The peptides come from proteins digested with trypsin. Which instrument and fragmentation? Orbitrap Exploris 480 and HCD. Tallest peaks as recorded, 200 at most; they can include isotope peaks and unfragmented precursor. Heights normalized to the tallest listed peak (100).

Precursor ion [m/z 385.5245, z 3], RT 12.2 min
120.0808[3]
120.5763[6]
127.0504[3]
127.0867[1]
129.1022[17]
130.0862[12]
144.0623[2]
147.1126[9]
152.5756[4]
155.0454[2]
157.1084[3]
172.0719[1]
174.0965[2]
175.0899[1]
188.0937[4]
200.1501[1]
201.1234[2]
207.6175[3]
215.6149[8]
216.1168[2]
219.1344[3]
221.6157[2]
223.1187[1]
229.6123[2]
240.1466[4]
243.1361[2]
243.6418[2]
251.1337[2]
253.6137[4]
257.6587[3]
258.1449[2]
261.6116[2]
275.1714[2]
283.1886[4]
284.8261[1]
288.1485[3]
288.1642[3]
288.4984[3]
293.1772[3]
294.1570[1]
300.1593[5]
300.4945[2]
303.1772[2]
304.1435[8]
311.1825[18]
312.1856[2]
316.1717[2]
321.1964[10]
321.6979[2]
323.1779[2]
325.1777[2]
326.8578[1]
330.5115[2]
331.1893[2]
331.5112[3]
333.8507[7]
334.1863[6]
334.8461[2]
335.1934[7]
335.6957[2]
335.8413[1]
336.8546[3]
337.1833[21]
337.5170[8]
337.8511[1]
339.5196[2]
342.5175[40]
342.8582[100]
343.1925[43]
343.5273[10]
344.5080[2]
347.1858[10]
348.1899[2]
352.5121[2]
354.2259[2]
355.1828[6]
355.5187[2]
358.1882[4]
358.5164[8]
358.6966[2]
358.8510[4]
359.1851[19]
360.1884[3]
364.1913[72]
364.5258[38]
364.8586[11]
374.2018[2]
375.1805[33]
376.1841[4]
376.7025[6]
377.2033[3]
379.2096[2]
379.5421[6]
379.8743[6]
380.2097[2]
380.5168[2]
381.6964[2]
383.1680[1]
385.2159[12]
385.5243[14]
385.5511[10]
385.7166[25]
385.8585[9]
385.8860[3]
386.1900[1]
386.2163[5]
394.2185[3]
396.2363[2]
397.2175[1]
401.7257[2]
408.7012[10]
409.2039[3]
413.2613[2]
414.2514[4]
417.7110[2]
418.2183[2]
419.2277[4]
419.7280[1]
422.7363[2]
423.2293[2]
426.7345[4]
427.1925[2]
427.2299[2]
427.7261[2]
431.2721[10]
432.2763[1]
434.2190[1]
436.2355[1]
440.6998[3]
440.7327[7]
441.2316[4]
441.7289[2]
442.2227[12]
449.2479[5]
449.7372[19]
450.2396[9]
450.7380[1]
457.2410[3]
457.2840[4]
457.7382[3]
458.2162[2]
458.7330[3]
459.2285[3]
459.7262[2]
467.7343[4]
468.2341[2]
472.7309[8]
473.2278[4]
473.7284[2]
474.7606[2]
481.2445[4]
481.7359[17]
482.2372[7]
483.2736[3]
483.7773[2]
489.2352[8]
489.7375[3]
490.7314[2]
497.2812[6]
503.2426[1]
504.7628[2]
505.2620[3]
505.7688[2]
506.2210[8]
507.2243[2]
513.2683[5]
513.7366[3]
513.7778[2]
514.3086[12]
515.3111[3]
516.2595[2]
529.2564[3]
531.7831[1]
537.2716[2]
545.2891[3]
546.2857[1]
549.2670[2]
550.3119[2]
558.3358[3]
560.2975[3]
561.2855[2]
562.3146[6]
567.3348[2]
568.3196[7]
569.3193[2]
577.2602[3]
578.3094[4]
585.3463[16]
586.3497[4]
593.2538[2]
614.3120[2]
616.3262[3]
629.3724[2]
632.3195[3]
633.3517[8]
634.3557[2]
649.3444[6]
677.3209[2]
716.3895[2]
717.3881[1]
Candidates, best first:
1. RM(ox)AMAM(ox)RQK (strong)
2. RMAM(ox)AM(ox)RQK (very weak)
Too few site-determining ions to place the modification firmly.
Mods: oxidation on M2 and oxidation on M6 | Error: -0.1 ppm | Share of listed intensity explained: 34% | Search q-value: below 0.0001 | Neutral mass: 1153.552 Da | Stretches of unproven order: R1-M2
Marked peaks for the first candidate: precursor-CH4SO(3+) 364.1913, precursor-CH4SO(3+) M+1 364.5258, b3 375.1805, b3-CH4SO 311.1825, y1-H2O 129.1022, y5-CH4SO 585.3463, precursor(3+) 385.5243, y1-NH3 130.0862, b4-CH4SO 442.2227, y4-CH4SO 514.3086, precursor-CH4SO(3+) M+2 364.8586, a3 347.1858, y3 431.2721, y1 147.1126, precursor(3+) M+1 385.8585, b4 506.2210, b2 304.1435, y5 649.3444, b2(2+) 152.5756, b4(2+) 253.6137, b3(2+) 188.0937, y5-CH4SO M+1 586.3497, b3 M+1 376.1841, b2-CH4SO 240.1466, y4 578.3094, y5-NH3 632.3195, y5-CH4SO(2+) 293.1772, b5 577.2602, b7(2+) 440.6998, y4-CH4SO M+1 515.3111, y4-H2O 560.2975, y4-NH3 561.2855, y2-NH3 258.1449, a3 M+1 348.1899, y6-CH4SO 716.3895, y5(2+) 325.1777, b2-NH3(2+) 144.0623, a5 549.2670, b3-CH4SO M+1 312.1856, y3-H2O 413.2613, y2 275.1714, b4 M+1 507.2243, precursor(3+) M+2 386.1900, y6-CH4SO M+1 717.3881, y3 M+1 432.2763